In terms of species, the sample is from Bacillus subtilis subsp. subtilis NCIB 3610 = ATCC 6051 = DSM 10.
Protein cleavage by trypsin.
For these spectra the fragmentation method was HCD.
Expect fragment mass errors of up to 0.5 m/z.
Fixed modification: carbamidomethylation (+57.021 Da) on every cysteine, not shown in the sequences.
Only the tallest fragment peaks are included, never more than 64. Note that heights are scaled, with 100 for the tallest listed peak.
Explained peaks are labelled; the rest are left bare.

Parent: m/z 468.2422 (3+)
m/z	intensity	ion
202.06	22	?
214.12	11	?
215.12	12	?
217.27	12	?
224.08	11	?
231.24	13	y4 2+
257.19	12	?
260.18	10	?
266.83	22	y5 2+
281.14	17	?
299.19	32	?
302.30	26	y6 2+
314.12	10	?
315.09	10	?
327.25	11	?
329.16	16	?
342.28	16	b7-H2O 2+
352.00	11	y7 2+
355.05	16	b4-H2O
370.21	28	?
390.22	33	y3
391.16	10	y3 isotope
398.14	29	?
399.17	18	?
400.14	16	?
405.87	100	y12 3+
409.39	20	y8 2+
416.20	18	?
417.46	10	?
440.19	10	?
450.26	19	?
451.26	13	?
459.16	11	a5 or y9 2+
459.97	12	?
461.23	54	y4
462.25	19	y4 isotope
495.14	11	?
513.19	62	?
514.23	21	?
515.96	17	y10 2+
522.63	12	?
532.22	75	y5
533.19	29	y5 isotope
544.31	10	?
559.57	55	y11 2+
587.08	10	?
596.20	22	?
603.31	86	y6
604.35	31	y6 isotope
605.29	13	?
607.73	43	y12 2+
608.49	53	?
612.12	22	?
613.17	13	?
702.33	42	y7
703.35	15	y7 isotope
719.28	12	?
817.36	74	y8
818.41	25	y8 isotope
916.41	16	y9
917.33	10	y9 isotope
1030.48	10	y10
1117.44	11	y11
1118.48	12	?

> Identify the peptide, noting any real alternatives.
  GMPSNVDVAAASKR [near certain]

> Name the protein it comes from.
Putative 2-hydroxyacid dehydrogenase YoaD (yoaD, O34815), residues 90 to 103.

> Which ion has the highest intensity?
The peak at m/z 405.87 is y12 3+: the last 12 residues (PSNVDVAAASKR), charge 3+.